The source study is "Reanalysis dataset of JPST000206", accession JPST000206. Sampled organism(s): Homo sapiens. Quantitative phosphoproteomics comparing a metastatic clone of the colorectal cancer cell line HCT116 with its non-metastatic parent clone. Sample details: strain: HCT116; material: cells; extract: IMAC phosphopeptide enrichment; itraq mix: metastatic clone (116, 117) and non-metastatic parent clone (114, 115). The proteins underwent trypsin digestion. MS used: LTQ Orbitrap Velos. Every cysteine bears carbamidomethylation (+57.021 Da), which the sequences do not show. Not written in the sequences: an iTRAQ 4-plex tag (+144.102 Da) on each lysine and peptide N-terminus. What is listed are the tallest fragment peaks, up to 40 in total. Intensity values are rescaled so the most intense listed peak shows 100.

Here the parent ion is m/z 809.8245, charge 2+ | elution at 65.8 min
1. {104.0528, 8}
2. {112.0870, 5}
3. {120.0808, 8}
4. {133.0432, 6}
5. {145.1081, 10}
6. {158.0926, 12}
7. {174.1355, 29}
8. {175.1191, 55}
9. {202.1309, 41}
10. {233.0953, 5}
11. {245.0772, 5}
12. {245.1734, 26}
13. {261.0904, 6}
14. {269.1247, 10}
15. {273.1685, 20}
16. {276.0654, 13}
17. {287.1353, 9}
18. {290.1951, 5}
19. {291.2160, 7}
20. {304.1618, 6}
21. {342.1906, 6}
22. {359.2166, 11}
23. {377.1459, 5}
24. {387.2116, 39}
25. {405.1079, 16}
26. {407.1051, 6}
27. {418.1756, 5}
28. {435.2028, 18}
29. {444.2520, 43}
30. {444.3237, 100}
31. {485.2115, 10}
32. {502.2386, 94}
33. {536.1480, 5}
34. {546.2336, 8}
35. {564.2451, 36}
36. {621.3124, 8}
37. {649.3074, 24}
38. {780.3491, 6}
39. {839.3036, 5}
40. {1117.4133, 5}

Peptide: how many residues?
12 residues.

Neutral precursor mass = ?
1617.634 Da, i.e. (m/z − 1.00728) × 2.

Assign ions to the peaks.
175.1191  y_1
304.1618  y_2
435.2028  y_3
564.2451  y_4
839.3036  y_6
1117.4133  y_8
202.1309  b_1
273.1685  b_2
387.2116  b_3
502.2386  b_4
649.3074  b_5
780.3491  b_6
158.0926  y_1-NH3
287.1353  y_2-NH3
418.1756  y_3-NH3
546.2336  y_4-H2O
485.2115  b_4-NH3
174.1355  a_1
245.1734  a_2
359.2166  a_3
621.3124  a_5
233.0953  EM-CO internal
245.0772  DE internal
261.0904  EM internal
276.0654  CD internal
377.1459  NDF internal
405.1079  CDE internal
407.1051  MCD internal
536.1480  MCDE internal
104.0528  immonium M
112.0870  immonium R-NH3
120.0808  immonium F
133.0432  immonium C(cam)
145.1081  cleaved tag

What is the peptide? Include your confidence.
GANDFMCDEMER
Probability correct: 99%
Could also be: n/a